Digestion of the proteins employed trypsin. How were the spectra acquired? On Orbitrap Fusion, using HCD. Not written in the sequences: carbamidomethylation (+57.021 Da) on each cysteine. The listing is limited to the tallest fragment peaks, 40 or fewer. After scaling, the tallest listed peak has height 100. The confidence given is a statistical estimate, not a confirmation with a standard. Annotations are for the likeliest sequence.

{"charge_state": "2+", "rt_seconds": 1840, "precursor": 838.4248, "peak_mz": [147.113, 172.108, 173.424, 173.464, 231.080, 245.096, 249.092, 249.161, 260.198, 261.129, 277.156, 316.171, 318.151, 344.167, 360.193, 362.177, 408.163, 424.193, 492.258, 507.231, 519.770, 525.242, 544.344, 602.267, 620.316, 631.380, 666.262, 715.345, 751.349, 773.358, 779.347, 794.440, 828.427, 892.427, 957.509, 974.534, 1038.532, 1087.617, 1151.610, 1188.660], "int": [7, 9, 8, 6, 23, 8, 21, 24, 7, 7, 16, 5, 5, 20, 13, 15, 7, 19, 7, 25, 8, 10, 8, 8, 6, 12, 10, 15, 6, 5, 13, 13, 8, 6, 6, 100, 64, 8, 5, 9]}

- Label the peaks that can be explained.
  147.113 (y1 +K), 260.198 (y2 +L), 544.344 (y5 +GNI), 631.380 (y6 +S), 794.440 (y7 +Y), 1038.532 (y9 +PM[Oxidation]), 519.770 (y9^2+), 1151.610 (y10 +L), 277.156 (b2 +YL), 424.193 (b3 +M[Oxidation]), 525.242 (b4 +T), 974.534 (y9-64), 1087.617 (y10-64), 1188.660 (y11-64), 360.193 (b3-64), 507.231 (b4-18), 620.316 (b5-18), 249.161 (a2), 344.167 (int LM[Oxidation]T-18), 362.177 (int LM[Oxidation]T), 408.163 (int PM[Oxidation]Y), 666.262 (int PM[Oxidation]YSGN)

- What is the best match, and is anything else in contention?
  {"YLM[Oxidation]TLPM[Oxidation]YSGNILK": "99%"}

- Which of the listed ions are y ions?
  y1, y2, y5, y6, y7, y9 and y10.

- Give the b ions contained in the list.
  b2, b3 and b4.

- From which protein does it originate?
  Electron transfer flavoprotein subunit alpha/FixB family protein (CJ209_05905, A0A2N6TJ85), residues 128 to 141 (not unique: other genes encoding it, 2).